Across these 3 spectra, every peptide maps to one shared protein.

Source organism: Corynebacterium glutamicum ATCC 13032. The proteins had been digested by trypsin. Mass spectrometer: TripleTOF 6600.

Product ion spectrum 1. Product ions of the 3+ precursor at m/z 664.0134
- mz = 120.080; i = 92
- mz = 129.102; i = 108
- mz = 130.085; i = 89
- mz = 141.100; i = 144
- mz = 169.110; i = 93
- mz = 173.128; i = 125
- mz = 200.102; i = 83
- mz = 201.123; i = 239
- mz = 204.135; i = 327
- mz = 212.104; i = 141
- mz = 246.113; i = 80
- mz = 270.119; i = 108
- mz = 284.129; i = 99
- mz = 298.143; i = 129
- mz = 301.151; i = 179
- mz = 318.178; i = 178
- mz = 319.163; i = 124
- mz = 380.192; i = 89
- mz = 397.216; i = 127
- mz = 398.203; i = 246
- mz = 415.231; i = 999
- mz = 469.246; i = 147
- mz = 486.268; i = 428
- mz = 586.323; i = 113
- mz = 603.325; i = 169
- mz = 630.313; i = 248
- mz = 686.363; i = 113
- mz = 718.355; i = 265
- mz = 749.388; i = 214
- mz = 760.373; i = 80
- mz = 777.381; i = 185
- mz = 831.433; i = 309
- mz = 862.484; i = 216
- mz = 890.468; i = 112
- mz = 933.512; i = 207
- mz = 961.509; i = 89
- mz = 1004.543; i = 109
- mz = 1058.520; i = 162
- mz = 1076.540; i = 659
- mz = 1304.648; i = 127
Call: SGTIDRFLADLDTVAPNGK (99%)
Marked peaks:
imm F 120.08
y(1)-H2O+ 129.10
y(1)-NH3+ 130.09
internal-TV-CO 173.13
internal-TV 201.12
y(2)+ 204.14
internal-PN 212.10
b(3)+ 246.11
y(3)-NH3+ 301.15
y(3)+ 318.18
b(7)-H2O++ 380.19
y(4)-NH3+ 398.20
y(4)+ 415.23
y(5)-NH3+ 469.25
y(5)+ 486.27
b(7)-NH3+ 760.37
b(7)+ 777.38
a(8)+ 862.48
b(8)+ 890.47
a(9)+ 933.51
b(9)+ 961.51
b(10)-H2O+ 1058.52
b(10)+ 1076.54
b(12)+ 1304.65

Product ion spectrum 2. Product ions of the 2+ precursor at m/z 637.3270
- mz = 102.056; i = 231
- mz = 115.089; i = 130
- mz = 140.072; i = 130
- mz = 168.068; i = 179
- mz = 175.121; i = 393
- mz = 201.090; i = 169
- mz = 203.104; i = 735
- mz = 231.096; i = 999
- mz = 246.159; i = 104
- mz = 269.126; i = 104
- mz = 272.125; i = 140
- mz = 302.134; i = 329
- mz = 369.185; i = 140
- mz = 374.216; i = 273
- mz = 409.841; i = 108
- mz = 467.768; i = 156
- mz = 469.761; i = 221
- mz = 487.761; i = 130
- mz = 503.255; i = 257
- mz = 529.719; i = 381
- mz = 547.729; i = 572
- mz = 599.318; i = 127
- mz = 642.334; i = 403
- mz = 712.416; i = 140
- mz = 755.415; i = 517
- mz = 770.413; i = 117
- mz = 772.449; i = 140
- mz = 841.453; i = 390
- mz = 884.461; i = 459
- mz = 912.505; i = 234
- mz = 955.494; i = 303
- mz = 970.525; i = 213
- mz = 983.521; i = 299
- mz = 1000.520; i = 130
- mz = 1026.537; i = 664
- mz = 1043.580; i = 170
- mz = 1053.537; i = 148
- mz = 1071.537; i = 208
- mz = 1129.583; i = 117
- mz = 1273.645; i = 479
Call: TEAAEIREQAR (99%)
Marked peaks:
imm E 102.06
y(1)+ 175.12
internal-EA 201.09
a(2)+ 203.10
b(2)+ 231.10
y(2)+ 246.16
internal-EAA 272.13
b(3)+ 302.13
y(3)+ 374.22
y(4)+ 503.26
y(5)-NH3+ 642.33
y(6)-NH3+ 755.42
y(6)+ 772.45
y(7)-NH3+ 884.46
y(8)-NH3+ 955.49
y(9)-NH3+ 1026.54
y(9)+ 1043.58

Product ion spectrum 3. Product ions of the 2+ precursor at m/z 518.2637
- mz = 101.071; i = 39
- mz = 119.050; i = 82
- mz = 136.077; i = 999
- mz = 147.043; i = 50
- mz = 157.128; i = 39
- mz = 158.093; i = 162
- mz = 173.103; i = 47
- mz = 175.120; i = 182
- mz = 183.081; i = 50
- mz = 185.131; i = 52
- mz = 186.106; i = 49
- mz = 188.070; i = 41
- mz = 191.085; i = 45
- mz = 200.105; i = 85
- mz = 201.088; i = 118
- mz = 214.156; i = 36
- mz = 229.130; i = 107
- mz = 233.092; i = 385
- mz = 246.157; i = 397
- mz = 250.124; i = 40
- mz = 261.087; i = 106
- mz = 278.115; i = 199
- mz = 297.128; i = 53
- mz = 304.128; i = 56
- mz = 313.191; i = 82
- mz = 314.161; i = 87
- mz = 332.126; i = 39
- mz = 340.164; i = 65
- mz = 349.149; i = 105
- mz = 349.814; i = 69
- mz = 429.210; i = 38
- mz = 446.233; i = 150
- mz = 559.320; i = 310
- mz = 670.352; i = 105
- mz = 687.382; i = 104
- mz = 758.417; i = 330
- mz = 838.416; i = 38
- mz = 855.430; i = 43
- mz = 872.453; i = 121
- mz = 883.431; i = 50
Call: YNAQLAEAR (99%)
Marked peaks:
imm Q 101.07
imm Y 136.08
y(1)-NH3+ 158.09
y(1)+ 175.12
internal-LA 185.13
internal-AQ 200.11
internal-AE 201.09
y(2)-NH3+ 229.13
y(2)+ 246.16
b(2)-NH3+ 261.09
b(2)+ 278.12
b(3)-NH3+ 332.13
b(3)+ 349.15
y(4)-NH3+ 429.21
y(4)+ 446.23
y(5)+ 559.32
y(6)-NH3+ 670.35
y(6)+ 687.38
y(7)+ 758.42
y(8)-NH3+ 855.43
y(8)+ 872.45

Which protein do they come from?
ATP synthase subunit b (atpF, Q79VG9).

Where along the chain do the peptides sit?
YNAQLAEAR (84-92), TEAAEIREQAR (93-103), SGTIDRFLADLDTVAPNGK (170-188).

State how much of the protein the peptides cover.
39 of 188 amino acid residues (21%).